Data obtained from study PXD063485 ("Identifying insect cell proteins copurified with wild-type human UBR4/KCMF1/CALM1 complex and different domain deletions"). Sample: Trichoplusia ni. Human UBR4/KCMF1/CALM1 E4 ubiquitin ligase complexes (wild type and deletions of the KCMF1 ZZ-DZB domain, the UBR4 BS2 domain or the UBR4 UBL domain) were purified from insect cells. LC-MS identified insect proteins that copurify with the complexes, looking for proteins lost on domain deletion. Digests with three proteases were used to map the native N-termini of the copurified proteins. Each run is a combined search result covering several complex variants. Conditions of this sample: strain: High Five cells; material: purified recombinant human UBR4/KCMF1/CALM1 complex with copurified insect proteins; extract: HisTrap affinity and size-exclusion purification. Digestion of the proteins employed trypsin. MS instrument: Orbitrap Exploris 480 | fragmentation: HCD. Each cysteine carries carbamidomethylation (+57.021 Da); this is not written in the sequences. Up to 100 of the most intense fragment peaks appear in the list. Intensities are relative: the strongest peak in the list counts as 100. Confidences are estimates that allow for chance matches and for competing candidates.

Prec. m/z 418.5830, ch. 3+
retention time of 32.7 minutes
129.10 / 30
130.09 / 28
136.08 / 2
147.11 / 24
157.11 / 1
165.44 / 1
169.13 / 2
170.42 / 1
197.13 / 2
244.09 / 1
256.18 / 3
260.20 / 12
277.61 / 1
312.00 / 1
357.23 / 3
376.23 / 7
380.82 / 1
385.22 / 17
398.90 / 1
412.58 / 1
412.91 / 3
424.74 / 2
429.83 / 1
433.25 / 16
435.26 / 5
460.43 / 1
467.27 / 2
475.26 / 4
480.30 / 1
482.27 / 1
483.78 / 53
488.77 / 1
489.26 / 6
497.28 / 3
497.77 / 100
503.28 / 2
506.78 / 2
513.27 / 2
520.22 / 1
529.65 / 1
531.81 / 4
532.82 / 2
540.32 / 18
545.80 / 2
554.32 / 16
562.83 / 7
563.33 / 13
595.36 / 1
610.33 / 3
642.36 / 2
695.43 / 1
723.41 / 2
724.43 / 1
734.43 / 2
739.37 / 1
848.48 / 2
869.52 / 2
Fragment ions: y1 = 147.11, y2 = 260.20, y4 = 503.28, y7 = 869.52, y7^2+ = 435.26, b2 = 256.18, b3 = 385.22, b4 = 482.27, b5 = 595.36, b6^2+ = 376.23, b7^2+ = 433.25, b8^2+ = 497.77, b9^2+ = 554.32, y1-H2O = 129.10, y1-NH3 = 130.09, y5-NH3 = 642.36, b6-NH3 = 734.43, b7-NH3 = 848.48, b7-NH3^2+ = 424.74, b8-H2O^2+ = 488.77, b8-NH3^2+ = 489.26, b9-NH3^2+ = 545.80, a3 = 357.23, precursor-H2O^3+ = 412.58, precursor-NH3^3+ = 412.91, internal NE = 244.09, internal PLRNE = 610.33, internal PLRNEL = 723.41
Proposed sequence: RVEPLRNELK 0.99
Calculated mass: 1252.7252 Da
Intensity explained: 69%
Bond coverage: 8 of 9
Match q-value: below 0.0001
Protein match: Dynein heavy chain, cytoplasmic (LOC113503403, A0A7E5WLB6)
Measured neutral mass: 1252.727 Da
Order taken from the database: R1-V2